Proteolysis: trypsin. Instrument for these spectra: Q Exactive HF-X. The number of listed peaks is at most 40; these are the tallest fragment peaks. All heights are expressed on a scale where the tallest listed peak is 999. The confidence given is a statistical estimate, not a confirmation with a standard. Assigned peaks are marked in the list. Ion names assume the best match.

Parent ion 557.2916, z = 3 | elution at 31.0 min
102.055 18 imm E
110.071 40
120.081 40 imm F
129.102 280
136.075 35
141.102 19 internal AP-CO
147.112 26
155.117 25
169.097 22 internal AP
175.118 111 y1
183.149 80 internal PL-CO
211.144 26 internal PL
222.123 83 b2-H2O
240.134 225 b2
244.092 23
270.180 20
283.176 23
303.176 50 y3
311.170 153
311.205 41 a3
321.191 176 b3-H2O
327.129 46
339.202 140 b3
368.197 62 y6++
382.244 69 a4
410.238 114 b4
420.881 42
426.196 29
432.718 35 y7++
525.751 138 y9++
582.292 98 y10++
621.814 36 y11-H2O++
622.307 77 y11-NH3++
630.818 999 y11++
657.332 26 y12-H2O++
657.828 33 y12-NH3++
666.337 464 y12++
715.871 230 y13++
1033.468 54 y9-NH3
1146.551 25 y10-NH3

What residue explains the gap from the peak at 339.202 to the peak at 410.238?
Gap of 71.036 observed, consistent with residue mass 71.037 for alanine (A).

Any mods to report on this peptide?
Yes. Mods: cyclisation to pyroglutamate on the N-terminus.

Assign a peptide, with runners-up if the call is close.
[Gln->pyro-Glu]-QKVAPLGEEFREGAR (confidence 0.99)

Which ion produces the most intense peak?
At m/z 630.818 the ion is y11++, which denotes the last 11 residues (PLGEEFREGAR), charge 2+.

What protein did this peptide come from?
Apolipoprotein A-I (APOA1, P15497, Bos taurus), residues 140 to 154.

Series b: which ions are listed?
b2, b3 and b4.

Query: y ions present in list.
y1, y3, y6, y7, y9, y10, y11, y12 and y13.